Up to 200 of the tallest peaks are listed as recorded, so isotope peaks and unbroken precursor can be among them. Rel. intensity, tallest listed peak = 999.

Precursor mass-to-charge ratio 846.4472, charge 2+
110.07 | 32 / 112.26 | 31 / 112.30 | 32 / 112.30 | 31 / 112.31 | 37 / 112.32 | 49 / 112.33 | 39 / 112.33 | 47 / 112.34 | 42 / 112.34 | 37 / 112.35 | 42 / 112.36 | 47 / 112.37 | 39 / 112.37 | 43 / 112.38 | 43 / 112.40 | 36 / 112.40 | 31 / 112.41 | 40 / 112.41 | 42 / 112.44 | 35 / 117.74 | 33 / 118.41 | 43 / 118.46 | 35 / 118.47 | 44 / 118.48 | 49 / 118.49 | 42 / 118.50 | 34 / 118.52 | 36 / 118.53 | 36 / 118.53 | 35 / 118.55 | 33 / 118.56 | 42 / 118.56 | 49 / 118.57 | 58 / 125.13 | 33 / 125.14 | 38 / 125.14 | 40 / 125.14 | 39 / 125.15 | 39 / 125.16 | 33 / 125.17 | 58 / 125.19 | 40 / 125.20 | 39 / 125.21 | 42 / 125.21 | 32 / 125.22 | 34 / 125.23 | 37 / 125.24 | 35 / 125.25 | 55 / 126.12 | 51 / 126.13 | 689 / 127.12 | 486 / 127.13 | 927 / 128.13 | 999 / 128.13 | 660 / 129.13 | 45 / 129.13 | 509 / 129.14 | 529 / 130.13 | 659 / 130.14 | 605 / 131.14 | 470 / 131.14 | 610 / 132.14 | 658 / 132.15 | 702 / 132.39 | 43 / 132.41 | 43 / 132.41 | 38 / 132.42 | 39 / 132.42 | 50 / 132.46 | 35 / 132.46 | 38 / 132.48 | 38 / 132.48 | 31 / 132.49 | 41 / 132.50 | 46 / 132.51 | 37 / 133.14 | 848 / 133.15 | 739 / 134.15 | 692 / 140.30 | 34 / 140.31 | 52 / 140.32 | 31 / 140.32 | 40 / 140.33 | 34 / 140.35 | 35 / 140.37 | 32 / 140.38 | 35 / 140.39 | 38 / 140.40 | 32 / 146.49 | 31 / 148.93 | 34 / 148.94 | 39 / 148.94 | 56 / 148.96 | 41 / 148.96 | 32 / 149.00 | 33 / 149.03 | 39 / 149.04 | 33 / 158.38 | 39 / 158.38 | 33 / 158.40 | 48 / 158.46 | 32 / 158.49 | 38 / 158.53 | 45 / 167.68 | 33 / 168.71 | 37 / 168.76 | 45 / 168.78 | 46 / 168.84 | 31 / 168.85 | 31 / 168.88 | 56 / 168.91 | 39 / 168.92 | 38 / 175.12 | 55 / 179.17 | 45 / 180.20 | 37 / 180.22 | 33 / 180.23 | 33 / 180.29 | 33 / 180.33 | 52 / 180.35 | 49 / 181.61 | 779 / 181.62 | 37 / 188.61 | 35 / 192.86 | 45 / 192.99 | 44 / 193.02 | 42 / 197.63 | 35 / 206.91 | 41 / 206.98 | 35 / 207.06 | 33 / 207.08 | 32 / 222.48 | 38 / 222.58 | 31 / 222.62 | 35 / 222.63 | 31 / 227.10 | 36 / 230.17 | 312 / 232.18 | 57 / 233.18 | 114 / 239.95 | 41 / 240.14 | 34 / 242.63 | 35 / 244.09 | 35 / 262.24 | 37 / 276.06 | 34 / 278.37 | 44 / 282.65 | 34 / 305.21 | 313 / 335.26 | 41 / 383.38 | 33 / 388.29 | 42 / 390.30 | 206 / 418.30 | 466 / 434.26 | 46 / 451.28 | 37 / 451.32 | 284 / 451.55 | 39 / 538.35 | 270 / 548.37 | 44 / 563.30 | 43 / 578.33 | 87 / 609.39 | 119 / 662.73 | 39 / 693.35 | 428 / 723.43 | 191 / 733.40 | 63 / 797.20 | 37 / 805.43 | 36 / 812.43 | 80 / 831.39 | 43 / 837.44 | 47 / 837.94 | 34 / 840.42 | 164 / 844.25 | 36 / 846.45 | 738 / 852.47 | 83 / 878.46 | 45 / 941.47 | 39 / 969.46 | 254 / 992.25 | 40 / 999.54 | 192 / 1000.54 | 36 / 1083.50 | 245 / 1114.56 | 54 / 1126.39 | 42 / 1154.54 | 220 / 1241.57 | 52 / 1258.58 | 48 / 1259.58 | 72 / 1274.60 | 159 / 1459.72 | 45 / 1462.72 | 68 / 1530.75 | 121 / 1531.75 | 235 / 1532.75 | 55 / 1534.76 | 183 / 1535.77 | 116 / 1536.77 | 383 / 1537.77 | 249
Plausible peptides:
1. [TMTpro]-IC[Carbamidomethyl]DFENASK[TMTpro] | 99%
Chemical formula: C61[13C]14H120N14[15N]4O23S | Backbone bonds with an ion: 8 of 8 | From protein: Peroxisomal multifunctional enzyme type 2 (HSD17B4, P51659) | Protein positions: 276-284 | Species: Homo sapiens
What each peak is:
m/z 126.12: tag reporter
m/z 126.13: tag reporter
m/z 127.12: tag reporter
m/z 127.13: tag reporter
m/z 128.13: tag reporter
m/z 128.13: tag reporter
m/z 129.13: tag reporter
m/z 129.13: tag reporter
m/z 129.14: tag reporter
m/z 130.13: tag reporter
m/z 130.14: tag reporter
m/z 131.14: tag reporter
m/z 131.14: tag reporter
m/z 132.14: tag reporter
m/z 132.15: tag reporter
m/z 133.14: tag reporter
m/z 133.15: tag reporter
m/z 134.15: tag reporter
m/z 305.21: whole tag
m/z 390.30: a1
m/z 418.30: b1
m/z 451.32: y1
m/z 538.35: y2
m/z 578.33: b2
m/z 609.39: y3
m/z 693.35: b3
m/z 723.43: y4
m/z 812.43: a4
m/z 837.44: p-H2O++
m/z 837.94: p-H2O++ isotope
m/z 840.42: b4
m/z 846.45: p++
m/z 852.47: y5
m/z 941.47: a5
m/z 969.46: b5
m/z 999.54: y6
m/z 1000.54: y6 isotope
m/z 1083.50: b6
m/z 1114.56: y7
m/z 1154.54: b7
m/z 1241.57: b8
m/z 1274.60: y8

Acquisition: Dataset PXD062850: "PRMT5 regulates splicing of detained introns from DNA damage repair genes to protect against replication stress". The origin of the sample is Homo sapiens. Experimental condition: material: Merkel cell carcinoma cells. Cleaved with trypsin. For these measurements the instrument was Orbitrap Eclipse and fragmentation was done by HCD.